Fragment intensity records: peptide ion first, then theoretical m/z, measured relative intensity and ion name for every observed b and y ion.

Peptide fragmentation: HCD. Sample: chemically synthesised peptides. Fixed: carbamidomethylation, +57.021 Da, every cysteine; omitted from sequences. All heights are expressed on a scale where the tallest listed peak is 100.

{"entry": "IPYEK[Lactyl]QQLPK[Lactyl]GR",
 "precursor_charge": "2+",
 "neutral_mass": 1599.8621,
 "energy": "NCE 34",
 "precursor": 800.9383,
 "mz_array": [175.119, 211.144, 232.140, 374.207, 432.257, 503.250, 529.309, 549.817, 642.393, 703.366, 744.396, 770.452, 831.425, 898.510, 959.483, 1072.567, 1098.627, 1227.669, 1390.733, 1487.785],
 "intensity_array": [10, 18, 12, 5, 6, 9, 100, 3, 28, 4, 24, 31, 4, 40, 14, 2, 34, 40, 36, 10],
 "assignment": ["y(1)", "b(2)", "y(2)", "b(3)", "y(3)", "b(4)", "y(4)", "y(8)(2+)", "y(5)", "b(5)", "y(11)(2+)", "y(6)", "b(6)", "y(7)", "b(7)", "b(8)", "y(8)", "y(9)", "y(10)", "y(11)"]}

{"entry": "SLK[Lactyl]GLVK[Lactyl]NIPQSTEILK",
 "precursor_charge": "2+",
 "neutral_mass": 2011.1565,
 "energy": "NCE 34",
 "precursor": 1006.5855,
 "mz_array": [147.113, 201.123, 260.197, 373.281, 401.239, 458.261, 502.324, 571.345, 603.371, 670.413, 690.403, 818.462, 870.529, 915.515, 984.572, 1028.599, 1097.656, 1142.642, 1342.758, 1441.826, 1554.910, 1611.932],
 "intensity_array": [9, 5, 9, 4, 19, 18, 4, 14, 4, 9, 10, 4, 4, 100, 2, 13, 6, 23, 27, 17, 2, 12],
 "assignment": ["y(1)", "b(2)", "y(2)", "y(3)", "b(3)", "b(4)", "y(4)", "b(5)", "y(5)", "b(6)", "y(6)", "y(7)", "b(7)", "y(8)", "b(8)", "y(9)", "b(9)", "y(10)", "y(11)", "y(12)", "y(13)", "y(14)"]}

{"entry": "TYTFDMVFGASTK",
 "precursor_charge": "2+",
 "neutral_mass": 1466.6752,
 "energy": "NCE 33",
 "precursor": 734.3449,
 "mz_array": [147.113, 248.160, 265.118, 335.193, 366.166, 463.251, 610.320, 709.388, 840.428, 955.455, 1102.524, 1203.571],
 "intensity_array": [100, 9, 48, 33, 11, 36, 57, 30, 40, 56, 36, 63],
 "assignment": ["y(1)", "y(2)", "b(2)", "y(3)", "b(3)", "y(5)", "y(6)", "y(7)", "y(8)", "y(9)", "y(10)", "y(11)"]}

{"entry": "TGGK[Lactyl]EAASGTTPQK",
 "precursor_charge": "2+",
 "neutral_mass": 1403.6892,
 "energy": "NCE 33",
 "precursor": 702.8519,
 "mz_array": [147.113, 159.076, 216.098, 372.224, 416.214, 473.272, 545.257, 616.294, 631.341, 687.331, 718.373, 789.410, 860.447, 989.490, 1246.627],
 "intensity_array": [5, 12, 5, 100, 27, 13, 9, 9, 18, 6, 38, 41, 54, 72, 6],
 "assignment": ["y(1)", "b(2)", "b(3)", "y(3)", "b(4)", "y(4)", "b(5)", "b(6)", "y(6)", "b(7)", "y(7)", "y(8)", "y(9)", "y(10)", "y(12)"]}

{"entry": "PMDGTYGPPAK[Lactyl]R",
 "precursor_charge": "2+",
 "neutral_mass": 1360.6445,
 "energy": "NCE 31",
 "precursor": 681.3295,
 "mz_array": [175.119, 229.101, 344.127, 349.203, 375.235, 401.149, 430.735, 446.272, 502.197, 543.325, 594.274, 632.803, 640.378, 665.260, 697.399, 722.281, 860.462, 916.387, 961.510, 987.424, 1018.532, 1133.559, 1264.599],
 "intensity_array": [26, 34, 47, 4, 5, 12, 3, 1, 10, 15, 1, 1, 59, 5, 100, 1, 67, 1, 11, 1, 34, 79, 30],
 "assignment": ["y(1)", "b(2)", "b(3)", "y(6)(2+)", "y(2)", "b(4)", "y(7)(2+)", "y(3)", "b(5)", "y(4)", "b(11)(2+)", "y(11)(2+)", "y(5)", "b(6)", "y(6)", "b(7)", "y(7)", "b(9)", "y(8)", "b(10)", "y(9)", "y(10)", "y(11)"]}

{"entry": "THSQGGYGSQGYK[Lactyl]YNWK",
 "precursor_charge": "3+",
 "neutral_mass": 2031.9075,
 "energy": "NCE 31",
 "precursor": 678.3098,
 "mz_array": [147.113, 239.114, 326.146, 447.235, 454.204, 487.243, 530.726, 568.247, 579.783, 731.311, 788.332, 810.414, 973.478, 1003.423, 1030.499, 1060.444, 1158.558, 1223.508, 1302.611],
 "intensity_array": [100, 12, 15, 23, 5, 16, 6, 39, 13, 3, 22, 16, 11, 7, 43, 15, 5, 9, 2],
 "assignment": ["y(1)", "b(2)", "b(3)", "y(3)", "b(4)", "y(6)(2+)", "b(11)(2+)", "b(6)", "y(8)(2+)", "b(7)", "b(8)", "y(5)", "y(6)", "b(10)", "y(7)", "b(11)", "y(8)", "b(12)", "y(10)"]}

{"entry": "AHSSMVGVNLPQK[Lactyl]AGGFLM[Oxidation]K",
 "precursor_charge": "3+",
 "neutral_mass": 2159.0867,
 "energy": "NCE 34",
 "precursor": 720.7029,
 "mz_array": [147.113, 209.103, 294.148, 296.135, 407.232, 498.750, 514.208, 547.277, 582.808, 611.322, 613.276, 668.344, 670.298, 739.381, 769.366, 883.409, 939.497, 996.493, 1164.608],
 "intensity_array": [100, 59, 19, 19, 13, 15, 22, 21, 54, 15, 48, 31, 74, 57, 59, 85, 41, 47, 73],
 "assignment": ["y(1)", "b(2)", "y(2)", "b(3)", "y(3)", "b(10)(2+)", "b(5)", "b(11)(2+)", "y(10)(2+)", "y(5)", "b(6)", "y(6)", "b(7)", "y(7)", "b(8)", "b(9)", "y(8)", "b(10)", "y(10)"]}

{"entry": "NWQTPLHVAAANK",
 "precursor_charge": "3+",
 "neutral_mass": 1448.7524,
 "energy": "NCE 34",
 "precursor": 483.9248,
 "mz_array": [147.113, 202.119, 261.156, 332.193, 355.701, 403.230, 412.243, 429.188, 460.769, 474.267, 511.293, 573.336, 710.394, 823.478, 920.531, 1021.579],
 "intensity_array": [100, 17, 65, 27, 54, 29, 16, 14, 70, 89, 50, 71, 69, 21, 79, 8],
 "assignment": ["y(1)", "y(4)(2+)", "y(2)", "y(3)", "y(7)(2+)", "y(4)", "y(8)(2+)", "b(3)", "y(9)(2+)", "y(5)", "y(10)(2+)", "y(6)", "y(7)", "y(8)", "y(9)", "y(10)"]}

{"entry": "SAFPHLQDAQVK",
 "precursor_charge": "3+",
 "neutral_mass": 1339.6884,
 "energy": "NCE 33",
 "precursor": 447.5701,
 "mz_array": [147.113, 159.076, 223.142, 246.181, 306.145, 374.240, 391.203, 445.277, 469.756, 518.283, 540.257, 560.304, 591.817, 627.336, 688.362, 781.399, 801.446, 938.505, 1035.558],
 "intensity_array": [47, 51, 1, 30, 2, 6, 2, 37, 100, 57, 2, 25, 7, 2, 41, 6, 89, 30, 11],
 "assignment": ["y(1)", "b(2)", "y(4)(2+)", "y(2)", "b(3)", "y(3)", "b(7)(2+)", "y(4)", "y(8)(2+)", "y(9)(2+)", "b(5)", "y(5)", "y(10)(2+)", "y(11)(2+)", "y(6)", "b(7)", "y(7)", "y(8)", "y(9)"]}

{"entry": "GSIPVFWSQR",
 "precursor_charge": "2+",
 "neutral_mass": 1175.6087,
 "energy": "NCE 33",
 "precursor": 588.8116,
 "mz_array": [145.061, 175.119, 258.145, 303.178, 355.198, 362.182, 390.210, 460.243, 516.785, 576.289, 723.357, 822.426, 919.478],
 "intensity_array": [2, 12, 2, 2, 2, 1, 11, 23, 1, 26, 83, 23, 100],
 "assignment": ["b(2)", "y(1)", "b(3)", "y(2)", "b(4)", "y(5)(2+)", "y(3)", "y(7)(2+)", "y(8)(2+)", "y(4)", "y(5)", "y(6)", "y(7)"]}

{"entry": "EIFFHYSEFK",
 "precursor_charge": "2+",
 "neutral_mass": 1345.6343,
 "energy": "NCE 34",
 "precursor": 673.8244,
 "mz_array": [147.113, 243.134, 294.181, 390.202, 405.693, 479.227, 510.256, 552.761, 673.319, 674.330, 810.378, 837.393, 924.425, 957.446, 1053.468, 1104.515, 1200.536],
 "intensity_array": [74, 86, 87, 22, 47, 23, 57, 29, 98, 45, 100, 11, 8, 71, 11, 71, 4],
 "assignment": ["y(1)", "b(2)", "y(2)", "b(3)", "y(6)(2+)", "y(7)(2+)", "y(4)", "y(8)(2+)", "y(5)", "b(5)", "y(6)", "b(6)", "b(7)", "y(7)", "b(8)", "y(8)", "b(9)"]}

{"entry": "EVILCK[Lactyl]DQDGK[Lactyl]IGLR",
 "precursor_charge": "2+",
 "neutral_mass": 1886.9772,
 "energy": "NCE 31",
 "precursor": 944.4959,
 "mz_array": [175.119, 229.118, 288.203, 342.202, 345.224, 455.286, 458.309, 615.317, 658.425, 715.446, 800.898, 830.473, 958.532, 1073.559, 1273.675],
 "intensity_array": [35, 100, 12, 45, 76, 5, 27, 1, 7, 37, 6, 32, 24, 45, 39],
 "assignment": ["y(1)", "b(2)", "y(2)", "b(3)", "y(3)", "b(4)", "y(4)", "b(5)", "y(5)", "y(6)", "b(13)(2+)", "y(7)", "y(8)", "y(9)", "y(10)"]}

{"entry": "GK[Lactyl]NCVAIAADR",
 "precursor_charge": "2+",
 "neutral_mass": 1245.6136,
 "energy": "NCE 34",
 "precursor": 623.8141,
 "mz_array": [175.119, 258.145, 290.146, 361.183, 372.188, 432.220, 532.218, 545.304, 616.341, 715.410],
 "intensity_array": [57, 54, 10, 18, 17, 56, 2, 40, 100, 53],
 "assignment": ["y(1)", "b(2)", "y(2)", "y(3)", "b(3)", "y(4)", "b(4)", "y(5)", "y(6)", "y(7)"]}

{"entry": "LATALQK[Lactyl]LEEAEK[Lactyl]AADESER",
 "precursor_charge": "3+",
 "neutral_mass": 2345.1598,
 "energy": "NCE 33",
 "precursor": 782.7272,
 "mz_array": [175.119, 185.128, 286.176, 304.162, 357.213, 391.194, 399.740, 456.282, 470.297, 489.230, 520.236, 598.356, 635.263, 706.300, 777.337, 798.472, 911.556, 977.453, 1040.599, 1106.496, 1169.641, 1177.533, 1240.678, 1306.576, 1369.721, 1435.618, 1548.702],
 "intensity_array": [20, 9, 7, 4, 10, 16, 4, 2, 7, 4, 38, 8, 39, 80, 100, 18, 11, 41, 7, 26, 9, 14, 5, 11, 8, 4, 3],
 "assignment": ["y(1)", "b(2)", "b(3)", "y(2)", "b(4)", "y(3)", "b(7)(2+)", "b(8)(2+)", "b(5)", "y(8)(2+)", "y(4)", "b(6)", "y(5)", "y(6)", "y(7)", "b(7)", "b(8)", "y(8)", "b(9)", "y(9)", "b(10)", "y(10)", "b(11)", "y(11)", "b(12)", "y(12)", "y(13)"]}